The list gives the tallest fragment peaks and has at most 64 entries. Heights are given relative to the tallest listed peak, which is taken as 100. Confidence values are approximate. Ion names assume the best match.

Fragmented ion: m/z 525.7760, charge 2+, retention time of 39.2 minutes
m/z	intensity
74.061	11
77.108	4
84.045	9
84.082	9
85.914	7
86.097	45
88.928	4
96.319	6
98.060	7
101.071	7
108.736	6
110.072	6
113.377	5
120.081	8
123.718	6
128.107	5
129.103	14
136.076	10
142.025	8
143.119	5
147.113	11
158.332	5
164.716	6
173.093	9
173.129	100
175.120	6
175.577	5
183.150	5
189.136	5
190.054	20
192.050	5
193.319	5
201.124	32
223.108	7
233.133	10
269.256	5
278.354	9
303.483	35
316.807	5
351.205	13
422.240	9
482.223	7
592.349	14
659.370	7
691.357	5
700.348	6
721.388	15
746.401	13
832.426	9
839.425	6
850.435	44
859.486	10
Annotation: 147.113: y1+ +K, 351.205: y3+ +FG, 422.240: y4+ +A, 592.349: y6+ +GL, 721.388: y7+ +E, 850.435: y8+ +E, 201.124: b2+ +TV, 700.348: b7+, 129.103: y1-H2O+, 832.426: y8-H2O+, 74.061: a1+, 173.129: a2+, 84.045: Imm-E-H2O, 84.082: Imm-K-NH3, 86.097: Imm-L/I, 120.081: Imm-F
Ranked matches:
1. TVEEGLAFGK, 99%
Mass error: -1.8 ppm
Bond coverage: 6 of 9
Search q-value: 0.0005
From protein: Protein penguin (peng, O61345)
Position in protein: 463-472
Protein's organism: Drosophila melanogaster
Precursor neutral mass: 1049.537 Da
Stretches of unproven order: T1-V2, G5-L6, F8-G9

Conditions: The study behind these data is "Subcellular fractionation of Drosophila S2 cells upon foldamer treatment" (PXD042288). The analysed material came from Drosophila melanogaster. Experimental condition: material: cultured cells; medium: Schneider's Drosophila medium; time: 48 h. Peptides were generated by digestion with trypsin. Setup: Q Exactive HF, HCD.